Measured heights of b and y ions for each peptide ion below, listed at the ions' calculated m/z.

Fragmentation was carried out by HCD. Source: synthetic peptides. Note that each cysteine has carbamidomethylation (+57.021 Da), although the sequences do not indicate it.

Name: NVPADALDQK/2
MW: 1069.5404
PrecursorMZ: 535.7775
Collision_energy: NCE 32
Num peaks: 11
147.113 3 y1
214.119 17 b2
275.171 15 y2
311.171 1 b3
390.198 10 y3
429.222 64 y8²⁺
503.282 6 y4
574.320 13 y5
689.346 22 y6
760.384 21 y7
857.436 100 y8

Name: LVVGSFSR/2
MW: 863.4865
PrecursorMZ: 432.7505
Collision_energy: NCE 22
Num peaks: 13
175.119 1 y1
213.160 46 b2
262.151 1 y2
312.228 4 b3
326.674 8 y6²⁺
369.250 1 b4
376.208 1 y7²⁺
409.219 1 y3
456.282 1 b5
496.251 4 y4
553.273 28 y5
652.341 100 y6
751.410 6 y7

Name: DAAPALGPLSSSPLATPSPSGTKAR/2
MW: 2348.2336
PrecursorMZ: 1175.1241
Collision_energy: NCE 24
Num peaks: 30
175.119 4 y1
246.156 1 y2
374.251 1 y3
426.198 5 b5
539.282 16 b6
596.304 11 b7
716.405 6 y7
806.441 5 b9
877.476 17 y18²⁺
893.473 6 b10
900.490 33 y9
905.987 35 y19²⁺
962.529 21 y20²⁺
980.505 3 b11
1001.537 17 y10
1046.573 100 y22²⁺
1067.537 9 b12
1072.575 7 y11
1082.092 19 y23²⁺
1117.611 55 y24²⁺
1185.659 2 y12
1277.674 1 b14
1282.711 23 y13
1348.711 9 b15
1369.743 10 y14
1449.758 11 b16
1456.775 9 y15
1753.944 12 y18
1810.966 13 y19
1924.050 1 y20

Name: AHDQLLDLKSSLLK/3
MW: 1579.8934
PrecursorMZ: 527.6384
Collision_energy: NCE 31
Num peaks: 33
147.113 57 y1
209.103 98 b2
260.197 20 y2
283.140 1 b5²⁺
324.130 20 b3
338.224 14 y6²⁺
339.682 1 b6²⁺
373.281 3 y3
394.766 85 y7²⁺
397.196 1 b7²⁺
452.189 36 b4
452.279 11 y8²⁺
460.313 11 y4
508.821 6 y9²⁺
547.345 100 y5
561.301 3 b10²⁺
565.273 65 b5
565.363 11 y10²⁺
604.817 9 b11²⁺
629.392 6 y11²⁺
661.359 7 b12²⁺
675.440 51 y6
678.357 22 b6
686.906 50 y12²⁺
717.901 1 b13²⁺
755.435 5 y13²⁺
788.524 21 y7
793.384 73 b7
903.551 41 y8
906.468 24 b8
1016.635 19 y9
1034.563 3 b9
1129.719 9 y10

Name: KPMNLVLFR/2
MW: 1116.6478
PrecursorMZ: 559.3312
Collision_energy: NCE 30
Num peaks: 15
175.119 10 y1
226.155 12 b2
322.187 3 y2
357.195 4 b3
435.271 10 y3
495.284 47 y8²⁺
534.340 16 y4
584.323 3 b5
647.424 12 y5
683.391 3 b6
761.467 32 y6
796.475 3 b7
892.507 41 y7
943.543 2 b8
989.560 100 y8

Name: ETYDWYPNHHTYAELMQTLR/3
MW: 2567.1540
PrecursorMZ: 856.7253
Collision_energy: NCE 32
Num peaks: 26
175.119 17 y1
231.098 22 b2
288.203 3 y2
389.251 8 y3
509.188 12 b4
517.309 11 y4
648.350 22 y5
681.845 16 y11²⁺
695.267 4 b5
750.375 33 y12²⁺
761.434 24 y6
807.396 11 y13²⁺
855.923 100 y14²⁺
858.330 3 b6
890.476 21 y7
937.454 49 y15²⁺
961.514 36 y8
1030.494 17 y16²⁺
1088.007 21 y17²⁺
1124.577 42 y9
1169.539 12 y18²⁺
1225.625 60 y10
1362.683 47 y11
1499.742 5 y12
1613.785 4 y13
1710.838 7 y14